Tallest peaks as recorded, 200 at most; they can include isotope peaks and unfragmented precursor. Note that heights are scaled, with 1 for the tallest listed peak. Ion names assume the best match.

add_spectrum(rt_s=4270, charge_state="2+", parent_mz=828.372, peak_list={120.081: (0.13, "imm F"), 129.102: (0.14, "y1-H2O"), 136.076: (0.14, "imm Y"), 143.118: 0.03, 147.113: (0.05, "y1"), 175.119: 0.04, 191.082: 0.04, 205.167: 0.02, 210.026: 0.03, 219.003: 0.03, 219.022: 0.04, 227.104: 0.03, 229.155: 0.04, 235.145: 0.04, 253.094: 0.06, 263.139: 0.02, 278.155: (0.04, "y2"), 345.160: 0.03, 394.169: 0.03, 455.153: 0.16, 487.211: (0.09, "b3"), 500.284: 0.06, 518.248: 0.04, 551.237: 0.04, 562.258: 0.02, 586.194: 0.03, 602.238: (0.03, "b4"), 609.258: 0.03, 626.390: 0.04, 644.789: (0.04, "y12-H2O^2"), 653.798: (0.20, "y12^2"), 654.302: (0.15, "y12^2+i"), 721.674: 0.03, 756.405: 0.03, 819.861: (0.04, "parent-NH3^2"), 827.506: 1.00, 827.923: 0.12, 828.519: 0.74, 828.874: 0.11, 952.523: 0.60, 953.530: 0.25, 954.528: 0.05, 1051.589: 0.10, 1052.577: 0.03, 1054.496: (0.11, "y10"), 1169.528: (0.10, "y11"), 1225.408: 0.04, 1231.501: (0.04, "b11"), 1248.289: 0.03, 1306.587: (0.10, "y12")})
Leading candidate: YWHDGSSANVNFMK 90%
Intensity explained: 26%
Cleavages seen: 6 of 13
Neutral mass: 1654.729 Da

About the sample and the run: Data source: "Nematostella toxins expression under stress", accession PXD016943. The sample was obtained from Nematostella vectensis. Sample conditions: material: whole polyps (3 females pooled); strain: North Carolina population; treatment: control (20 °C, normal conditions). Digestion protease: trypsin. MS instrument: Q Exactive | fragmentation: HCD.